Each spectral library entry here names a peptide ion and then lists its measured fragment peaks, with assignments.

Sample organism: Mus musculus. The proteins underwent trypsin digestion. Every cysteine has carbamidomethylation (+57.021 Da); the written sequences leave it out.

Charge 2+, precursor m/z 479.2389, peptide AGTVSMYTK
[101.071,37] = a2+
[129.066,39] = b2+
[129.102,101] = y1-H2O+
[130.086,41] = y1-NH3+
[136.075,42] = immonium Y
[143.118,44]
[147.113,81] = y1+
[155.117,55]
[157.096,26]
[171.113,24]
[171.149,980]
[173.129,85]
[175.118,22]
[183.111,21]
[184.107,24]
[199.144,250]
[201.123,24]
[210.025,37]
[212.103,45] = b3-H2O+
[212.139,31]
[218.149,26]
[219.079,20]
[230.114,46] = b3+
[230.149,23] = y2-H2O+
[244.092,49]
[248.161,73] = y2+
[249.091,19]
[256.166,65]
[257.124,25]
[265.117,23]
[283.176,102]
[286.138,29]
[302.167,22]
[303.166,27]
[311.134,22]
[311.171,24] = b4-H2O+
[328.198,35]
[329.180,39] = b4+
[346.206,65]
[372.149,34]
[406.204,77] = y7-H2O++
[411.224,84] = y3+
[414.198,35]
[431.223,27]
[434.715,125] = y8-H2O++
[439.228,20]
[456.254,39]
[457.239,74]
[470.233,22] = precursor-H2O++
[474.267,80]
[525.231,21] = y4-NH3+
[542.260,75] = y4+
[589.295,171]
[611.280,24] = y5-H2O+
[613.293,36]
[629.296,286] = y5+
[702.377,59]
[728.360,81] = y6+
[742.374,40]
[759.398,999]
[829.406,31] = y7+
[858.470,133]
[868.426,28] = y8-H2O+
[886.440,46] = y8+
Probability correct: 99%

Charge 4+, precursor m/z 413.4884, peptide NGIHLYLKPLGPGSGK
[110.072,388] = immonium H
[115.087,108]
[120.081,458]
[127.087,77] = int(GP-CO)
[129.102,999] = y1-H2O+
[130.086,150] = y1-NH3+
[136.076,370] = immonium Y
[143.118,64]
[147.113,229] = y1+
[155.081,74] = int(GP)
[175.119,64]
[183.149,474] = int(PL-CO)
[186.124,91] = y2-H2O+
[199.180,86]
[204.134,271] = y2+
[211.144,216] = int(PL)
[214.119,97] = y5-H2O++
[223.124,670] = y5++
[223.154,79] = int(IH-CO)
[242.186,64] = int(LK)
[249.158,71] = int(LY-CO)
[251.150,159] = int(IH)
[251.635,66] = y6++
[268.165,96] = int(PLG)
[277.155,74] = int(LY)
[290.161,63]
[291.166,273] = y3+
[299.136,73] = int(GPGS)
[308.172,107] = int(GIH)
[312.167,62]
[317.145,61]
[330.177,154] = y4-H2O+
[348.188,885] = y4+
[351.240,81]
[356.703,235] = y8++
[363.177,155]
[388.161,237]
[396.260,171] = int(KPLG)
[420.750,97] = y9++
[421.254,111] = int(GIHL)
[445.239,318] = y5+
[456.265,113] = y13+++
[476.258,133]
[501.244,209]
[502.260,432] = y6+
[527.300,69] = int(IHLY)
[558.821,61] = y11++
[563.330,86]
[566.317,58]
[574.335,95]
[584.311,68]
[586.824,94]
[599.292,77]
[615.355,187]
[639.325,125]
[664.302,194]
[672.402,62]
[712.398,496] = y8+
[752.408,78]
[754.426,66]
[777.388,104]
[794.419,70] = b7-NH3+
[920.498,137]
[962.508,80]
Probability correct: 99%

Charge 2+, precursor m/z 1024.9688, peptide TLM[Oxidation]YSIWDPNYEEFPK
[110.071,99]
[120.048,136]
[120.081,261] = immonium F
[126.055,130]
[129.102,420] = y1-H2O+
[130.086,155] = y1-NH3+
[136.075,359] = immonium Y
[138.055,304]
[147.113,233] = y1+
[168.065,142]
[175.118,141]
[187.144,325] = a2+
[204.087,284]
[212.102,156] = int(PN)
[215.138,320] = b2+
[230.149,128]
[244.165,502] = y2+
[261.126,236] = int(LM[Oxidation])
[283.111,542] = int(M[Oxidation]Y-CO)
[294.147,153]
[311.105,523] = int(M[Oxidation]Y)
[344.163,115] = b3-H2O+
[362.173,593] = b3+
[375.164,128] = int(PNY)
[380.127,364] = int(M[Oxidation]YS-H2O)
[391.234,303] = y3+
[393.211,135]
[397.247,177]
[398.137,207] = int(M[Oxidation]YS)
[414.166,158]
[424.186,113] = int(LM[Oxidation]Y)
[447.221,107]
[457.209,108]
[493.210,184]
[497.239,111] = a4+
[504.206,195] = int(PNYE)
[514.266,209]
[520.277,207] = y4+
[525.236,138] = b4+
[544.279,291]
[548.260,114]
[594.259,257] = b5-H2O+
[633.247,295] = int(PNYEE)
[649.319,199] = y5+
[687.337,116]
[707.340,124] = b6-H2O+
[748.279,153]
[752.320,110]
[780.320,295] = int(PNYEEF)
[895.344,168]
[983.489,108]
[983.975,139]
[992.498,999]
[1044.536,110]
[1081.421,155]
[1138.508,572] = y9+
[1143.600,116]
[1324.582,871] = y10+
[1372.664,153]
[1373.677,198]
[1437.661,260] = y11+
[1524.692,296] = y12+
[1591.774,131]
[1687.746,150] = y13+
Probability correct: 99%

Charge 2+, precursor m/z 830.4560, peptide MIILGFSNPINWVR
[101.071,87]
[102.055,61]
[104.053,82] = immonium M
[110.072,150]
[120.081,491] = immonium F
[129.102,205]
[130.065,59]
[136.076,320]
[138.055,173]
[143.118,82] = int(LG-CO)
[147.113,102]
[155.081,77]
[159.092,113] = immonium W
[169.134,61]
[171.113,50] = int(LG)
[172.115,114]
[173.092,69]
[175.119,296] = y1+
[183.149,126] = int(PI-CO)
[197.128,76]
[199.180,191] = int(II-CO)
[201.123,74]
[202.053,56]
[211.144,112] = int(PI)
[212.102,49] = int(NP)
[217.137,755] = a2+
[219.080,102]
[227.175,139] = int(II)
[245.132,999] = b2+
[272.173,63]
[274.188,70] = y2+
[276.101,98]
[284.197,83] = int(ILG)
[325.186,52] = int(NPI)
[358.216,362] = b3+
[361.192,66]
[415.239,60]
[460.269,76] = y3+
[574.307,87] = y4+
[639.843,125]
[754.381,55]
[784.445,317] = y6+
[803.908,84]
[813.412,63]
[835.389,50]
[877.443,136]
[898.490,133] = y7+
[920.966,103]
[921.463,126]
[977.988,156]
[985.520,310] = y8+
[1019.504,140]
[1051.502,78]
[1104.561,150]
[1132.591,166] = y9+
[1133.594,175] = y9+ 13C
[1136.558,53]
[1172.594,47] = y10-NH3+
[1189.609,637] = y10+
[1190.612,657] = y10+ 13C
[1302.696,254] = y11+
[1303.699,336] = y11+ 13C
[1415.798,71]
[1416.783,103]
Probability correct: 99%